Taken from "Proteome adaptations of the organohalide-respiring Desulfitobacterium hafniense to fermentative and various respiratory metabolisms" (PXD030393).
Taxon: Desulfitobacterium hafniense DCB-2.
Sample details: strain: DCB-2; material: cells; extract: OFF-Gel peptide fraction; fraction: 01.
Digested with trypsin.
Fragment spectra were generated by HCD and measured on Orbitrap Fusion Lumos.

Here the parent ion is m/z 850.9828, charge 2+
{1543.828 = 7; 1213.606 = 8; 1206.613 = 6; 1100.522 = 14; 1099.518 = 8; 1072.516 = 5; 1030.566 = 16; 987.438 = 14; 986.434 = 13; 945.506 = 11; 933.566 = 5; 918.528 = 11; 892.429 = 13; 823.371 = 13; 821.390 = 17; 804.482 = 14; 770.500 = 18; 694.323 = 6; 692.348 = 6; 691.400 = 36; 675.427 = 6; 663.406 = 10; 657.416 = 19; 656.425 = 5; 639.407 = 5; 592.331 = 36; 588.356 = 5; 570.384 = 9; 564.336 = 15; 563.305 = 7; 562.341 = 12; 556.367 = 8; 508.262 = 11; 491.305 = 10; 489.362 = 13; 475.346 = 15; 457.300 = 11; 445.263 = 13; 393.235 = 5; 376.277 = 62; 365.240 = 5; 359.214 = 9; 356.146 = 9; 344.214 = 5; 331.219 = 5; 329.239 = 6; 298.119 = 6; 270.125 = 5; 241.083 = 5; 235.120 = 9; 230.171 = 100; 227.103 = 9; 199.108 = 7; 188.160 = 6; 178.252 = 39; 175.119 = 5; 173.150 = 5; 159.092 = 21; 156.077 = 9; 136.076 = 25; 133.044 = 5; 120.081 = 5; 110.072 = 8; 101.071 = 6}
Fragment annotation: y1 at 376.277; y2 at 489.362; b1 at 393.235; b2 at 508.262; b4 at 694.323; b5 at 823.371; b6 at 986.434; b7 at 1099.518; a1 at 365.240; Imm-Y at 136.076; cleaved tag at 230.171; b6 iso1 at 987.438
ID: (+229.16)-YDGQ(+0.98)EYLILK(+229.16) (prob. 0.98)
Mods: a TMT 6/10/11-plex tag on the N-terminus, deamidation on Q4 and a TMT 6/10/11-plex tag on K10
Molecular formula: C74[13C]8H127N13[15N]2O23
Theoretical neutral mass: 1699.9438 Da
Observed mass: 1699.951 Da
Order taken from the database: G3-Q4